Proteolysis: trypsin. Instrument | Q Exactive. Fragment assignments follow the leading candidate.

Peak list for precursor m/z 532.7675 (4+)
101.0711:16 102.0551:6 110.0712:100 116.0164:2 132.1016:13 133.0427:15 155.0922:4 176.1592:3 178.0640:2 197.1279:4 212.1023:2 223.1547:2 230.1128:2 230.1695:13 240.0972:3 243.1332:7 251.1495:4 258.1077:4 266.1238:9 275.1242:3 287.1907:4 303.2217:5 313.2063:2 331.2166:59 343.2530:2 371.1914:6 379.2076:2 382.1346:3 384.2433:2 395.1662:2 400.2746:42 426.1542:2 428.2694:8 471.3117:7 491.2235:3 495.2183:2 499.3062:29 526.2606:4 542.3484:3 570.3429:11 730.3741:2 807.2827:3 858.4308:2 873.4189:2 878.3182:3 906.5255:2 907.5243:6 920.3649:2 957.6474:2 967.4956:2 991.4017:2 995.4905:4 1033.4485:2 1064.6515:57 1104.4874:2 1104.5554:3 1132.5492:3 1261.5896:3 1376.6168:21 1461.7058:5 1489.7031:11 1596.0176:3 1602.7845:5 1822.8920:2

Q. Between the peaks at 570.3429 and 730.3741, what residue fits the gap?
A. A residue mass of 160.0306, that of cysteine (C) with carbamidomethylation, matches the observed gap of 160.0312.

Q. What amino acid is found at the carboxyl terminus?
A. Leucine or isoleucine (L/I).

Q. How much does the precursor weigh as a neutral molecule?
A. It comes to 2127.041 Da, via (m/z − 1.00728) × 4.

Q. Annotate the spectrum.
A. y1 +L at 132.1016; y4 +HQE at 526.2606; b1 +[TMT6plex]-T at 331.2166; b2 +P at 428.2694; b3 +A at 499.3062; b4 +A at 570.3429; b5 +C[Carbamidomethyl] at 730.3741; b6 +Q at 858.4308; b7 +H at 995.4905; b8 +H at 1132.5492; b9 +E at 1261.5896; b10 +D at 1376.6168; b11 +I at 1489.7031; b12 +L at 1602.7845; y2-18 at 243.1332; y3-18 at 371.1914; a1 at 303.2217; a2 at 400.2746; a3 at 471.3117; a4 at 542.3484; a7 at 967.4956; a8 at 1104.5554; a11 at 1461.7058; int(LH-28) at 223.1547; int(QE-28) at 230.1128; int(QE-18) at 240.0972; int(LH) at 251.1495; int(QE) at 258.1077; int(QH) at 266.1238; int(HH) at 275.1242; int(LHQ) at 379.2076; int(HED) at 382.1346; int(HQE) at 395.1662; int(C[Carbamidomethyl]QH) at 426.1542; int(HEDI) at 495.2183; imm(Q) at 101.0711; imm(E) at 102.0551; imm(H) at 110.0712; imm(C(cam)) at 133.0427; whole tag at 230.1695

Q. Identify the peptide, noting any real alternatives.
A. [TMT6plex]-TPAAC[Carbamidomethyl]QHHEDILHQEL
Match confidence: high, 99%
Other possibilities: none found

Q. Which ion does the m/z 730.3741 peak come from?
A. The signal at m/z 730.3741 corresponds to b5, namely the first 5 residues (TPAAC), charge 1+.